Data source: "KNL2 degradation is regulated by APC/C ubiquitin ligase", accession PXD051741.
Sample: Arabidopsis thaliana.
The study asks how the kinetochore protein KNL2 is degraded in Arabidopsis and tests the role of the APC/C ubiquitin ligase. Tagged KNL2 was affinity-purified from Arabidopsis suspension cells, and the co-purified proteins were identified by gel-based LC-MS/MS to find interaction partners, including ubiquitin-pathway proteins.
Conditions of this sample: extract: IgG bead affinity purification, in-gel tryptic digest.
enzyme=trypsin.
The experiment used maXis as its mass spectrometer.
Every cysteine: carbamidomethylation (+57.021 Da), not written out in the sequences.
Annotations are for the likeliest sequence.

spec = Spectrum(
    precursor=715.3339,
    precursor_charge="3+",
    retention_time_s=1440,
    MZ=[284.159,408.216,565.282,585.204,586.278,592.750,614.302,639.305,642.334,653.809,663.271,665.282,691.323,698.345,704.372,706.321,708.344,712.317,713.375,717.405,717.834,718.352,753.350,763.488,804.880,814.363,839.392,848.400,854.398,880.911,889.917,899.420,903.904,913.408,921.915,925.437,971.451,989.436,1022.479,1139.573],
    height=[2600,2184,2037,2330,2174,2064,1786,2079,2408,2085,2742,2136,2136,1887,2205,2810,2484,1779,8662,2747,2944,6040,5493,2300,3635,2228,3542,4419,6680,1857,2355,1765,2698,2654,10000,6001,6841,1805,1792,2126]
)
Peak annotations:
- y5, 639.31
- y6 +N, 753.35
- y7 +T, 854.40
- y8 +A, 925.44
- y10 +TL, 1139.57
- y15^2, 804.88
- y16^2 +S, 848.40
- y17^2 +M(ox), 921.92
- y18^2 +V, 971.45
- y16-H2O^2, 839.39
- y17-CH4SO^2, 889.92
- y17-NH3^2, 913.41
- b3-H2O, 284.16
Possible sequences:
- TTVM(ox)SGSSHTTLATNTESFR: probable
Mods: oxidation on M4
Chemical formula: C87H142N26O35S
Monoisotopic mass: 2142.9852 Da
Precursor mass error: -2.5 ppm
Cleavages seen: 9 of 19
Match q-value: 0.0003
Measured neutral mass: 2142.980 Da
Order not shown by the fragments: G6-T10, T11-L12, T16-R20